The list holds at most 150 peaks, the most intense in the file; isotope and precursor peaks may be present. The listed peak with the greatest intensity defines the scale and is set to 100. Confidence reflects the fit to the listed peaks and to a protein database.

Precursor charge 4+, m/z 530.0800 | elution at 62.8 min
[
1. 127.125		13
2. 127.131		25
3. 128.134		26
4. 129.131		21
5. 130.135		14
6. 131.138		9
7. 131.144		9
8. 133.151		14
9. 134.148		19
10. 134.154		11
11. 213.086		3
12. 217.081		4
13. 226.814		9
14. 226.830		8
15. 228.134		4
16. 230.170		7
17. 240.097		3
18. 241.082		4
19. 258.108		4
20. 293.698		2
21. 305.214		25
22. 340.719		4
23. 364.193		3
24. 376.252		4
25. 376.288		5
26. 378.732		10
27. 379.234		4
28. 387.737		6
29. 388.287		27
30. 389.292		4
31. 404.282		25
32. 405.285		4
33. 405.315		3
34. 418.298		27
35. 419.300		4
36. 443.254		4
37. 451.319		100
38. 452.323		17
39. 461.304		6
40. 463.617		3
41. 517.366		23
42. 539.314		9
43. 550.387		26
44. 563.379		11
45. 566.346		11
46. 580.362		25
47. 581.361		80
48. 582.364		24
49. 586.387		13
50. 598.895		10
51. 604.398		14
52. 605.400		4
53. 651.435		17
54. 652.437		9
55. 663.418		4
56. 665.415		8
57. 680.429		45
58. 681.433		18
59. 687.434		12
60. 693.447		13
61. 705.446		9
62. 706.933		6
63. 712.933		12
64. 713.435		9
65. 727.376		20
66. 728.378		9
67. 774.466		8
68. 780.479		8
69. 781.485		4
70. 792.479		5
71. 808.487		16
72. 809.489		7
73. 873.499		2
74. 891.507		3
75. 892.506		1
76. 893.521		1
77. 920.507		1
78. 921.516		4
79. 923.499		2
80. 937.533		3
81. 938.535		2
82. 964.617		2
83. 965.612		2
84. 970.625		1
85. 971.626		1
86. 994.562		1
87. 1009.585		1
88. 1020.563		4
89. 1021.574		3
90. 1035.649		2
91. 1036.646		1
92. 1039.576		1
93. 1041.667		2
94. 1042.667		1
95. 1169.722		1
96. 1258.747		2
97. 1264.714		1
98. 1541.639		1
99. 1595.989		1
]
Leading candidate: [TMTpro]-VLSTSEAK[TMTpro]LEK[TMTpro]
Posterior probability: 65%
Alternative assignments: [TMTpro]-VLSTSEAK[TMTpro]IEK[TMTpro] [35%]
Leucine and isoleucine cannot be told apart here.
Peak annotations (top candidate):
| m/z | ion |
|---|---|
| 451.319 | y1 |
| 128.134 | reporter |
| 127.131 | reporter |
| 305.214 | intact tag |
| 580.362 | y2 |
| 404.282 | b1 |
| 517.366 | b2 |
| 129.131 | reporter |
| 134.148 | reporter |
| 452.323 | y1 isotope |
| 604.398 | b3 |
| 130.135 | reporter |
| 133.151 | reporter |
| 693.447 | y3 |
| 586.387 | b3-H2O |
| 127.125 | reporter |
| 712.933 | b8++ |
| 687.434 | b4-H2O |
| 134.154 | reporter |
| 563.379 | y4++ |
| 598.895 | y5++ |
| 131.138 | reporter |
| 131.144 | reporter |
| 705.446 | b4 |
| 713.435 | b8++ isotope |
| 774.466 | b5-H2O |
| 706.933 | y7++ |
| 376.288 | a1 |
| 792.479 | b5 |
| 379.234 | y8++++ |
| 921.516 | b6 |
| 217.081 | int. SE |
| 605.400 | b3 isotope |
| 405.285 | b1 isotope |
| 663.418 | y6++ |
| 893.521 | a6 |

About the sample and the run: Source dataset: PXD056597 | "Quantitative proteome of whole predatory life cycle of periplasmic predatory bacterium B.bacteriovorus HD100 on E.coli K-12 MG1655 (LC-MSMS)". The sample under study is from Bdellovibrio bacteriovorus HD100. Conditions of this sample: strain: HD100 and K-12 MG1655; material: cell pellet; genotype: wild type; medium: Ca/HEPES buffer. The peptides result from digestion with trypsin. Acquired on Orbitrap Fusion Lumos.